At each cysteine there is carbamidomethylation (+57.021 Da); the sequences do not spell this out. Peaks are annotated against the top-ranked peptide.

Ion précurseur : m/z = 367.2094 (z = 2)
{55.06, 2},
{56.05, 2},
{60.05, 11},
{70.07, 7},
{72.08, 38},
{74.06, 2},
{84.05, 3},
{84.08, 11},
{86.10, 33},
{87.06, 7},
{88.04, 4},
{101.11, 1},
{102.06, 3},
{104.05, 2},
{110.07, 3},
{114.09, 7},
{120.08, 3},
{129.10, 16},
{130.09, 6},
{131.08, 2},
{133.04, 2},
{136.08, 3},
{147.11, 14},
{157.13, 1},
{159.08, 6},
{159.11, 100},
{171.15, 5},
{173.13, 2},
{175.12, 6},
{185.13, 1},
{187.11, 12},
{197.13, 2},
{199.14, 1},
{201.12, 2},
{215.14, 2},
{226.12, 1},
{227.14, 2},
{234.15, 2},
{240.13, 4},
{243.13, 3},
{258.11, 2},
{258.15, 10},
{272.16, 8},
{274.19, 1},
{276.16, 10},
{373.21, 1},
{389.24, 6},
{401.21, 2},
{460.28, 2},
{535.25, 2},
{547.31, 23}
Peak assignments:
ion	m/z
a1	60.05
V immonium	72.08
E-18 immonium	84.05
K-17 immonium	84.08
L/I immonium	86.10
K immonium	101.11
E immonium	102.06
y1-18	129.10
y1-17	130.09
internal-SA-28	131.08
y1	147.11
internal-AL-28	157.13
internal-SA	159.08
a2	159.11
internal-AL	185.13
b2	187.11
internal-LE-28	215.14
internal-LE	243.13
y2-18	258.15
internal-SAL	272.16
y2	276.16
y3	389.24
internal-SALE	401.21
y4	460.28
y5	547.31
Suggested sequence: SVSALEK, confident, 99%
Modified residues: none; Calculated mass: 732.4018 Da; Error: +3.4 ppm; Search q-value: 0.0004; Stretches of unproven order: S1-V2

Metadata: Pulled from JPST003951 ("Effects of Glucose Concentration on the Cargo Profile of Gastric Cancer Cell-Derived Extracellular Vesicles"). Source species: Mus musculus. Recorded for this sample: strain: GAN-KP gastric cancer cells; material: extracellular vesicles from conditioned medium. Proteolysis was carried out with trypsin. The instrument was Q Exactive.